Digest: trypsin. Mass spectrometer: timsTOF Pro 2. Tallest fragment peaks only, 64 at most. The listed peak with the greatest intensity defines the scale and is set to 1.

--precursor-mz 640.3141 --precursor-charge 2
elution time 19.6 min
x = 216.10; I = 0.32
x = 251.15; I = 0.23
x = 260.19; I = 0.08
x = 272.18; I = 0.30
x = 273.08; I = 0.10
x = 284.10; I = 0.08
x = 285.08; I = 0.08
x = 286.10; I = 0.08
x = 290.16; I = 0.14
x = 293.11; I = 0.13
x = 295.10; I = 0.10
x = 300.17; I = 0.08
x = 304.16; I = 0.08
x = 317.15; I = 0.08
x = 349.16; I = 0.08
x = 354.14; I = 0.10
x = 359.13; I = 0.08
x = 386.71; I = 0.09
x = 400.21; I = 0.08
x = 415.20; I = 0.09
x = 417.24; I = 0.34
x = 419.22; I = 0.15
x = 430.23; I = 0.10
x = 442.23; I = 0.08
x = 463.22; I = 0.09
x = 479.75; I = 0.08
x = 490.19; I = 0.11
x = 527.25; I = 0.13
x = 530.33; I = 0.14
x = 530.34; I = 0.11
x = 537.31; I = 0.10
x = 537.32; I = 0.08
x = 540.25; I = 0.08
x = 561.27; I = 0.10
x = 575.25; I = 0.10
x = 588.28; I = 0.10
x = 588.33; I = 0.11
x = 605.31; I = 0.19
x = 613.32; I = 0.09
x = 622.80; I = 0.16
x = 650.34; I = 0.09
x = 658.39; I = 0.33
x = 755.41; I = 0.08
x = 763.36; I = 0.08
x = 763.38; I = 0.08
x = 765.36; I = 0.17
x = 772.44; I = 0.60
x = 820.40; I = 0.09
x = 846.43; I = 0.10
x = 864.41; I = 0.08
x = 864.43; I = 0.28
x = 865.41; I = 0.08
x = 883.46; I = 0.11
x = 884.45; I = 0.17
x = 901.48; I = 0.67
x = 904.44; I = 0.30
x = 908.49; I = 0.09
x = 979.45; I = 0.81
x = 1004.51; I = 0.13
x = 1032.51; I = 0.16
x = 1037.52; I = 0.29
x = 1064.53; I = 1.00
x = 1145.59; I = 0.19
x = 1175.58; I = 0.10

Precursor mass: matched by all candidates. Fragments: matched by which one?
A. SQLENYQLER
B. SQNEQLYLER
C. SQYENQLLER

The answer is SQYENQLLER, option C.

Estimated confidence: 99%
Peaks accounted for: 216.10 b2 | 304.16 y2 | 386.71 y6^2 | 400.21 y3-NH3 | 417.24 y3 | 442.23 y7-H2O^2 | 490.19 b4-H2O | 530.33 y4 | 588.28 y9-NH3^2 | 658.39 y5 | 755.41 y6-NH3 | 772.44 y6 | 883.46 y7-H2O | 884.45 y7-NH3 | 901.48 y7 | 1064.53 y8 | 1175.58 y9-NH3